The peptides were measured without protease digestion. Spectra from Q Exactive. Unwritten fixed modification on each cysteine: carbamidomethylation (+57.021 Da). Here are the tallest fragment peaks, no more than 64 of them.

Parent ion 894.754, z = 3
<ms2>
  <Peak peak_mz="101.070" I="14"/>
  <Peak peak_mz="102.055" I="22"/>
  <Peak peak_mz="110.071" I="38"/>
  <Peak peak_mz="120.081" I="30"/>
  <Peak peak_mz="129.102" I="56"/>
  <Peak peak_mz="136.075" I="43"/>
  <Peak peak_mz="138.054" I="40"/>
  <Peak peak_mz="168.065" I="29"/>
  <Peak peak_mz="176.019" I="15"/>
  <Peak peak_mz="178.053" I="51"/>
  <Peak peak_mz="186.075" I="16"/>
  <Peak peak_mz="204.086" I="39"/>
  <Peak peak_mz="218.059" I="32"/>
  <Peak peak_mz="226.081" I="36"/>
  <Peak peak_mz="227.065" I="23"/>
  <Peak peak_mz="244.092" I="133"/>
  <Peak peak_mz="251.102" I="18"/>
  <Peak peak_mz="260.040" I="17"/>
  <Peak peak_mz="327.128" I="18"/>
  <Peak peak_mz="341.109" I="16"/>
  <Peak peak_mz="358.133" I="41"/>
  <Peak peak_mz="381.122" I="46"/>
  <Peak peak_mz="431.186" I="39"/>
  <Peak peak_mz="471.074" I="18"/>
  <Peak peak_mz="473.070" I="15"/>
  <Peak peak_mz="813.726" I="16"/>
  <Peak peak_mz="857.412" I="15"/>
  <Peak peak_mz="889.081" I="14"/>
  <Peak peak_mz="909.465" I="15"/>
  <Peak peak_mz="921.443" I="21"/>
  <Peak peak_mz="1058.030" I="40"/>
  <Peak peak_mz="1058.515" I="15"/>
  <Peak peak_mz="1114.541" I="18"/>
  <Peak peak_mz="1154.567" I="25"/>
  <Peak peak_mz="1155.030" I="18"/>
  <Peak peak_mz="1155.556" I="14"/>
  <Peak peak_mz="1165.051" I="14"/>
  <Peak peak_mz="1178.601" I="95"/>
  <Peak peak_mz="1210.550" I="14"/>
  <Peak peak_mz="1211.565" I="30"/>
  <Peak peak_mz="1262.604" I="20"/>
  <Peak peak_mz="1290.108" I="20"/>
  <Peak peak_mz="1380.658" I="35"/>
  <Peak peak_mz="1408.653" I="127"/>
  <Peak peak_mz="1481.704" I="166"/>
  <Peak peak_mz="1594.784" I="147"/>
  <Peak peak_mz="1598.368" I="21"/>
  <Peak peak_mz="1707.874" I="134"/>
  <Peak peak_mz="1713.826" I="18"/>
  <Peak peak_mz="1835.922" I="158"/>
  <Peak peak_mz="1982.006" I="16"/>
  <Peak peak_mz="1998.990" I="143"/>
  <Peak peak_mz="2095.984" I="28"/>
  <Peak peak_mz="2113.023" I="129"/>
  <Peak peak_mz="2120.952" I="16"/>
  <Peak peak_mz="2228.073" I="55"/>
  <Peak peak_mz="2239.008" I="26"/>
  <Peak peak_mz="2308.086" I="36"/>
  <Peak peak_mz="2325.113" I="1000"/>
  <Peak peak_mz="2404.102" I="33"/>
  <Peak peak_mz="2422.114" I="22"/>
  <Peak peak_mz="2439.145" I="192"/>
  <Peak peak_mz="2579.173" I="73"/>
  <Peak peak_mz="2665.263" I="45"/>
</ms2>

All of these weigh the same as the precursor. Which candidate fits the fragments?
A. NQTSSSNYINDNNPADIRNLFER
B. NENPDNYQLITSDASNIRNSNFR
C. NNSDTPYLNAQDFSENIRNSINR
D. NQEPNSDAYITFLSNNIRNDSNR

Choice B, NENPDNYQLITSDASNIRNSNFR. b and y ions matched to peaks: 1 for A, 14 for B, 0 for C and 0 for D.

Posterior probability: 99%
Peak annotations:
2325.113,y_20
2439.145,y_21
1481.704,y_13
1835.922,y_16
1594.784,y_14
1998.990,y_17
1707.874,y_15
244.092,b_2
2113.023,y_18
1178.601,y_10
2228.073,y_19
136.075,imm. Y
358.133,b_3
2308.086,y_20-17
226.081,b_2-18
1380.658,y_12
120.081,imm. F
1211.565,y_21-17^2+
2095.984,y_18-17
227.065,b_2-17
102.055,imm. E
2422.114,y_21-17
327.128,internal NPD
1114.541,y_19^2+
813.726,y_21^3+
341.109,b_3-17
909.465,y_16-18^2+
101.070,imm. Q
889.081,p-17^3+